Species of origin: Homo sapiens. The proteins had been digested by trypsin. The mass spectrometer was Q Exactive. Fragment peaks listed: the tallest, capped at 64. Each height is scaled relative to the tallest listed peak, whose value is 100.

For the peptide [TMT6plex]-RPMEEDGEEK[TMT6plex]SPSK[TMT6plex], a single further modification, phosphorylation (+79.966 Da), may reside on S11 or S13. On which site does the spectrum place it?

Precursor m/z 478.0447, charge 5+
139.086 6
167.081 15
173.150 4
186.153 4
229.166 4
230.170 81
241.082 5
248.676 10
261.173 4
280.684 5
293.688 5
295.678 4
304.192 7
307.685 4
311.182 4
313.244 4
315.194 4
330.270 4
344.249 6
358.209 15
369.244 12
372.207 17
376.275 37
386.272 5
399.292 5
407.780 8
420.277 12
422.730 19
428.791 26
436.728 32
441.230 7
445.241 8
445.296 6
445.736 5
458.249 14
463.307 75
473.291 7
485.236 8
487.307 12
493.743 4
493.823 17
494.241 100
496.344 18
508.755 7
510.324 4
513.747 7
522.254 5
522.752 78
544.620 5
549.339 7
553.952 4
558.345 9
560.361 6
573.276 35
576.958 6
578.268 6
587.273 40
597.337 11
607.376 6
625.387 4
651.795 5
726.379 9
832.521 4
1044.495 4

The site turns out to be S11: [TMT6plex]-RPMEEDGEEK[TMT6plex]S[Phospho]PSK[TMT6plex]. y3++ at 280.684, y2 at 463.307 and y3 at 560.361 can be explained by S11 but not by S13.

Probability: 99%
Marked peaks: 376.275 is y1, 463.307 is y2, 560.361 is y3, 280.684 is y3++, 386.272 is b1, 307.685 is b3++, 372.207 is b4++, 436.728 is b5++, 494.241 is b6++, 1044.495 is b7, 522.752 is b7++, 587.273 is b8++, 651.795 is b9++, 553.952 is b10+++, 445.296 is y2-H2O, 315.194 is y4-H3PO4++, 493.823 is y5-H3PO4++, 558.345 is y6-H3PO4++, 597.337 is b3-NH3, 726.379 is b4-NH3, 485.236 is b6-H2O++, 513.747 is b7-H2O++, 578.268 is b8-H2O++, 487.307 is int EK[TMT6plex], 230.170 is intact tag